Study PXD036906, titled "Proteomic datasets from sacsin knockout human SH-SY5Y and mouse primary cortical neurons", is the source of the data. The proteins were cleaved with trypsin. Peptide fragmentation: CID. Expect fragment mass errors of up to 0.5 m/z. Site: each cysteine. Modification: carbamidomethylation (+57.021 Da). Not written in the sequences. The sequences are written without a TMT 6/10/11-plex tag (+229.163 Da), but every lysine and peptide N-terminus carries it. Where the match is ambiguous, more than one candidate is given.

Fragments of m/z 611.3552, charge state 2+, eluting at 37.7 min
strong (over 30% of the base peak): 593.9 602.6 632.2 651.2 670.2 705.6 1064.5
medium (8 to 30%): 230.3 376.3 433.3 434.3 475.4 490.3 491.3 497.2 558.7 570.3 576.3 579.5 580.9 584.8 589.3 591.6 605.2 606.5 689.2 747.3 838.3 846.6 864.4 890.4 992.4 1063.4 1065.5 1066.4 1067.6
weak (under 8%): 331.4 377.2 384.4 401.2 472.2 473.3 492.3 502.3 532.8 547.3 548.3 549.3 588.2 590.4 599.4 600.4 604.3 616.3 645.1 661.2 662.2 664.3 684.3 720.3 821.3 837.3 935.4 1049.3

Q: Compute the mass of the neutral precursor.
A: Neutral mass = 2 × (m/z − 1.00728) = 1220.696 Da.

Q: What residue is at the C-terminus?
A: K, lysine.

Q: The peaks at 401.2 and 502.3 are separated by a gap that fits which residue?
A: Taking the difference yields 101.1, in agreement with threonine (T), residue mass 101.0.

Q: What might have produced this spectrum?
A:
- GNTNMVK: 0.99

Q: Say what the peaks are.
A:
602.6 parent-H2O^2
376.3 y1
846.6 b6
606.5 y3
747.3 b5
475.4 y2
401.2 b2
616.3 b4
599.4 b4-NH3
384.4 b2-NH3
377.2 y1 iso1
502.3 b3

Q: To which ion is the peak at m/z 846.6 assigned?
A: The peak at m/z 846.6 is b6: the first 6 residues (GNTNMV), charge 1+.

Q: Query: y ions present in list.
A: y1, y2 and y3.

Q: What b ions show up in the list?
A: b2, b3, b4, b5 and b6.

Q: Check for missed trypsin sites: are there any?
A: No site was missed.